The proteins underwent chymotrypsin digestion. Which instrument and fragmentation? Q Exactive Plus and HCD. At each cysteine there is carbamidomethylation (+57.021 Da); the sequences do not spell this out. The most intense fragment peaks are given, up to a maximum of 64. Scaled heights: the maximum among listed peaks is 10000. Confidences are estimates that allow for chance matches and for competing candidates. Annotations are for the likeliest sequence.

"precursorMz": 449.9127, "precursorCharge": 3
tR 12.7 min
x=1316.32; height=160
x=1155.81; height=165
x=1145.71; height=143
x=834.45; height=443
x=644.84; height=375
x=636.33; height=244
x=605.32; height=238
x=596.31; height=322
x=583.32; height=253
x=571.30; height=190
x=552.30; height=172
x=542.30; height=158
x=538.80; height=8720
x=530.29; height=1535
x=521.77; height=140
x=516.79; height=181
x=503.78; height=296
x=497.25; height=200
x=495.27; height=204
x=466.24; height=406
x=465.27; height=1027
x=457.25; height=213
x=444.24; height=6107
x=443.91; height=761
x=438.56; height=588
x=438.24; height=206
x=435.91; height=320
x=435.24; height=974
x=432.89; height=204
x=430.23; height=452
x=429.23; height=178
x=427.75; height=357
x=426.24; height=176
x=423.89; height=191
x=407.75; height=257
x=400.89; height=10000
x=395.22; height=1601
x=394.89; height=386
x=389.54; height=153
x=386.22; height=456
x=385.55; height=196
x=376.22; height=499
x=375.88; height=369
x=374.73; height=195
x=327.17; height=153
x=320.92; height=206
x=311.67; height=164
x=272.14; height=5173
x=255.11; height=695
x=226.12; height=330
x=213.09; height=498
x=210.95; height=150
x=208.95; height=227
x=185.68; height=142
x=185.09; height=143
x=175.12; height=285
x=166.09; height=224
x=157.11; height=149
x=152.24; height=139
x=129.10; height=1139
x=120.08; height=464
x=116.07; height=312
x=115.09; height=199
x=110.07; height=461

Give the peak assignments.
120.08 = immonium F, 166.09 = y1, 185.09 = int. DP-CO, 213.09 = int. DP, 226.12 = int. PQ, 255.11 = b2-NH3, 272.14 = b2, 311.67 = y5++, 443.91 = precursor-H2O+++, 444.24 = precursor-NH3+++, 466.24 = y4, 497.25 = b4, 530.29 = y9-NH3++, 538.80 = y9++, 583.32 = b10-NH3++, 596.31 = y10++, 605.32 = y5-NH3, 834.45 = y7-NH3

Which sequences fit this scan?
RDPQTKRSRGF
Conf.: almost certain, 99%

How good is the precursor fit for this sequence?
Theoretical m/z 449.9129; mass error -0.3 ppm.